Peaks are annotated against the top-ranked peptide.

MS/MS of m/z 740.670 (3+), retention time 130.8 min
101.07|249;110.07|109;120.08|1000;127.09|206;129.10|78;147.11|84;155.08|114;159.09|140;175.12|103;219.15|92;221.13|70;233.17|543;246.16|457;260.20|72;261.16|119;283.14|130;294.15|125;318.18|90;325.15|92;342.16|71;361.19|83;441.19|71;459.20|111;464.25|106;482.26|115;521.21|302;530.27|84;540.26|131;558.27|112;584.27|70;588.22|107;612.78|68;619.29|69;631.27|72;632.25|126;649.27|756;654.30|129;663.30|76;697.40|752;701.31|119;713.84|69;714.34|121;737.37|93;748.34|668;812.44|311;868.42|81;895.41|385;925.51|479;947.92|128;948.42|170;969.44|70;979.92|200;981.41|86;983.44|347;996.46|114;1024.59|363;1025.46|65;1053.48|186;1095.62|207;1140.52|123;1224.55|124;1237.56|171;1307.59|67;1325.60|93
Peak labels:
175.12 → y1 +R
246.16 → y2 +A
361.19 → y3 +D
521.21 → y4 +C(+57.02)
649.27 → y5 +Q
748.34 → y6 +V
895.41 → y7 +F
996.46 → y8 +T
1053.48 → y9 +G
1140.52 → y10 +S
1237.56 → y11 +P
619.29 → y11++
969.44 → y16++
155.08 → b2 +GP
283.14 → b3 +Q
737.37 → b6 +LFH(+57.02)
868.42 → b7 +M
983.44 → b8 +D
584.27 → b10++ +PS
1224.55 → b11 +G
612.78 → b11++
1325.60 → b12 +T
663.30 → b12++
631.27 → y5-H2O
632.25 → y5-NH3
1307.59 → b12-H2O
654.30 → b12-H2O++
127.09 → a2
233.17 → internal-LF-CO
261.16 → internal-LF
342.16 → internal-FH(+57.02)
588.22 → internal-FH(+57.02)MD
101.07 → Imm-Q
110.07 → Imm-H
120.08 → Imm-F
Peptide: GPQLFH(+57.02)MDPSGTFVQC(+57.02)DAR [0.70]
Measured neutral mass: 2218.988 Da

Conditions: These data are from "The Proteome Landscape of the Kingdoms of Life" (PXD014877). Experimental condition: organism: Gallus gallus; fraction: high-pH fraction 7. Digestion was done with trypsin. Acquisition: HCD on Q Exactive.